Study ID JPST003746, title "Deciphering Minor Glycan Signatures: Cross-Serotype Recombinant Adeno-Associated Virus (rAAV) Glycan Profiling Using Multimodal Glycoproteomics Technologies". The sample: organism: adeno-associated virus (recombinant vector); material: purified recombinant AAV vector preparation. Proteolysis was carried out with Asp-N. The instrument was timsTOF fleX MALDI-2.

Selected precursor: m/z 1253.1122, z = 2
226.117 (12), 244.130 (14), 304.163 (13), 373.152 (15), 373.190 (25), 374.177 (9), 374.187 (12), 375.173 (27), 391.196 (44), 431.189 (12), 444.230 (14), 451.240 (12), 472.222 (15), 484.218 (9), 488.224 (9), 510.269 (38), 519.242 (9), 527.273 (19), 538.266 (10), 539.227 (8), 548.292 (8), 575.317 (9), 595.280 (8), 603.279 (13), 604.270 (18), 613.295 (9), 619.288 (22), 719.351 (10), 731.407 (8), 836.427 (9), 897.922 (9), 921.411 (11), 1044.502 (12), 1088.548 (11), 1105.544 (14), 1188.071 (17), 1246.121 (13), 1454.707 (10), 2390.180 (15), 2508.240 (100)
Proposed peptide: DKFFPMSGVMIFGKESAGASNTAL
Conf.: 90%
PTMs: none
Calculated monoisotopic mass: 2504.2080 Da
Precursor mass error: +0.7 ppm
Share of listed intensity explained: 34%
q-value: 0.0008
Measured neutral mass: 2504.210 Da
Order not fixed by the main ion series: P5-F12, G13-S20, N21-L24
Fragment ions:
- b2-H2O, 226.117
- b2, 244.130
- int. PMSG, 373.152
- b3-H2O, 373.190
- b3-NH3, 374.177
- b3, 391.196
- int. PMSGV, 472.222
- a4, 510.269
- b4, 538.266
- b20++, 1044.502
- y12, 1105.544
- y23, 2390.180